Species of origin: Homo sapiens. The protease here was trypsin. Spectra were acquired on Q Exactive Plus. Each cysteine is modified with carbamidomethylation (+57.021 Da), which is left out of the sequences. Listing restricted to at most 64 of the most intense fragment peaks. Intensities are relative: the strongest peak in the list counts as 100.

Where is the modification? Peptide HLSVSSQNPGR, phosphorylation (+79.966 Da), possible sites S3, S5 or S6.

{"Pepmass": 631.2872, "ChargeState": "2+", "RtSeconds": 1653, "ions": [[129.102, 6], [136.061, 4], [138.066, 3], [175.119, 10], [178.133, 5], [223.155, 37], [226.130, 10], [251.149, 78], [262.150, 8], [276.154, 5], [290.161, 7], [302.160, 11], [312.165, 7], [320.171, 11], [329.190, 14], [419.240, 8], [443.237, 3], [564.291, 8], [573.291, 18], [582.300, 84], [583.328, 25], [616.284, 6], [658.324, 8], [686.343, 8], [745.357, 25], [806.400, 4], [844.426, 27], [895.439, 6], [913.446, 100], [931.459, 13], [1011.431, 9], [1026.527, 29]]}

With the modification on S3 there is a fit to y_7 at 745.357 and y_8 at 844.426; with it on S5 there is not. For y_6 at 658.324, y_7 at 745.357 and y_8 at 844.426, S3 gives a match and placement on S6 gives none. Localized to S3: HLS(+79.97)VSSQNPGR.

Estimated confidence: secure, 99%
Annotated peaks:
175.119 → y_1
329.190 → y_3
443.237 → y_4
658.324 → y_6
745.357 → y_7
844.426 → y_8
1011.431 → y_9
251.149 → b_2
312.165 → y_3-NH3
913.446 → y_9-H3PO4
1026.527 → y_10-H3PO4
320.171 → b_3-H3PO4
419.240 → b_4-H3PO4
223.155 → a_2
582.300 → precursor-H3PO4++